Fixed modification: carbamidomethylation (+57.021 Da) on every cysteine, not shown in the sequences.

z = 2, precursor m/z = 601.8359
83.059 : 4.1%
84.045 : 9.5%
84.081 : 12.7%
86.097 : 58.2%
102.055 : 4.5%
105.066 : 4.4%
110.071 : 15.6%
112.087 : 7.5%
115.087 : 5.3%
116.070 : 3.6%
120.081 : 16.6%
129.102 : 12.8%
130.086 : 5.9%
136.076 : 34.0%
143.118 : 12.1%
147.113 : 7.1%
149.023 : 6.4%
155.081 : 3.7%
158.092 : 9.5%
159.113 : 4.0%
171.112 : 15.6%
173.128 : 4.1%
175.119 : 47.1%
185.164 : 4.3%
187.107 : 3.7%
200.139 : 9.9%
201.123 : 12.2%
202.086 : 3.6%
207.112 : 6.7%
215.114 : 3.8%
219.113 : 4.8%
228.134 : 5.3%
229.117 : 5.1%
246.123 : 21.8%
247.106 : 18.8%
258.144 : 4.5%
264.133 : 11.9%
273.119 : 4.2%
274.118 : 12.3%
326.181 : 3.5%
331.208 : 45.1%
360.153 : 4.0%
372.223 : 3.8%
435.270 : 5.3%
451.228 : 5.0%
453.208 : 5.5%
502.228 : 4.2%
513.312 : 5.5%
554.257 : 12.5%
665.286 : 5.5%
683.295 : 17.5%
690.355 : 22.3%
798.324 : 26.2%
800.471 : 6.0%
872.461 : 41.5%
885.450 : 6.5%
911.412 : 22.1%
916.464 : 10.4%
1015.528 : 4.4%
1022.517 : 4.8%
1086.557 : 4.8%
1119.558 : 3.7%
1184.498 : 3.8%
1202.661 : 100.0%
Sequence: VAVSRPFDVGR (highly likely, 90%)
Molecular formula: C53H87N17O15 | Error: +0.4 ppm | Explained intensity: 44% | Bonds covered: 4 of 10 | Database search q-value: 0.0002 | Source protein: Putative elongation factor-1 beta,delta (A0A3Q0KBP0) | Location: 63-73 | Taxon: Schistosoma mansoni | Order not fixed by the main ion series: V1-A2, V3-R5, P6-D8, V9-G10
What each peak is:
1202.661  parent
175.119  y(1)
331.208  y(3)
872.461  b(8)
690.355  y(6)
120.081  F immonium
171.112  b(2)
143.118  a(2)
916.464  y(8)-NH3
158.092  y(1)-NH3
112.087  R-NH3 immonium
513.312  b(5)
1086.557  y(10)-NH3
258.144  AVS internal
1015.528  y(9)-NH3
360.153  PFD internal
215.114  y(2)-NH3
Looks chimeric with: QYLDETYDR (2+, m/z 601.77): y(3) 453.208, y(4) 554.257, y(5) 683.295, y(6) 798.324, y(7) 911.412

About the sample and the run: The sample derives from Schistosoma mansoni. Conditions of this sample: material: male posterior third (back end); time: adult, 45 days after mouse infection; sex: male. Enzymatic digestion was performed using trypsin.